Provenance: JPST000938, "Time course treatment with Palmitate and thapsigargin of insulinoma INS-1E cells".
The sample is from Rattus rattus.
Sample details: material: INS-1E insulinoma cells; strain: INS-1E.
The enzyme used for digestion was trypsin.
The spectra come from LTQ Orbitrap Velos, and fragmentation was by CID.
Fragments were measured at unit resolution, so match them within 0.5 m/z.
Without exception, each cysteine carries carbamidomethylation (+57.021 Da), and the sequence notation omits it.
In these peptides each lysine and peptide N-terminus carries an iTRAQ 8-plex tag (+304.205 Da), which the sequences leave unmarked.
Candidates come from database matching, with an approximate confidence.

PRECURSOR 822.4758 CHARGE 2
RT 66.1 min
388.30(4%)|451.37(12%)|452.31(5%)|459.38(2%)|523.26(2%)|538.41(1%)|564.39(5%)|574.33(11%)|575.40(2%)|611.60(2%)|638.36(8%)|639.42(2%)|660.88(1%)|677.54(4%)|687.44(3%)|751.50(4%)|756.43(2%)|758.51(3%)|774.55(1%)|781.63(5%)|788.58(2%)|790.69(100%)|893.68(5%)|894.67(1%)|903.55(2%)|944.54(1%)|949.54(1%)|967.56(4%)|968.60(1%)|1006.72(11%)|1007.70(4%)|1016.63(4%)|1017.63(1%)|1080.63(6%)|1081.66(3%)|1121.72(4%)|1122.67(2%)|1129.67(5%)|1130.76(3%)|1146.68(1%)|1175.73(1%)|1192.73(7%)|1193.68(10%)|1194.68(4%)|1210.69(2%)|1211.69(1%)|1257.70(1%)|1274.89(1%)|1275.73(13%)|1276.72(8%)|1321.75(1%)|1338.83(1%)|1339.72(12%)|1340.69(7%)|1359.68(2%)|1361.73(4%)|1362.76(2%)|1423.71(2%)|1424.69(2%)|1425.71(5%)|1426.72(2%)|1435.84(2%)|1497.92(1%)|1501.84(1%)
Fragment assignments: 451.37: y1 +K; 564.39: y2 +L; 677.54: y3 +L; 893.68: y5 +SE; 1006.72: y6 +L; 1121.72: y7 +D; 1192.73: y8 +A; 452.31: b1 +M[Oxidation]; 638.36: b3 +AD; 751.50: b4 +L; 967.56: b6 +SE; 1080.63: b7 +L; 1193.68: b8 +L; 639.42: b3 13C; 894.67: y5 13C; 968.60: b6 13C; 1007.70: y6 13C; 1081.66: b7 13C; 1122.67: y7 13C; 1194.68: b8 13C
Rank 1: M[Oxidation]ADLSELLK
Match probability: 99%
PTMs: oxidation on M1 | Molecular formula: C58[13C]14H126N16[15N]2O22S | Theoretical neutral mass: 1642.9425 Da | Error: -3.3 ppm | Matched intensity: 31% | Bonds covered: 7 of 8 | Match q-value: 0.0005 | From protein: Heme oxygenase 2 (Hmox2, P23711) | Position in protein: 29-37 | Observed mass: 1642.937 Da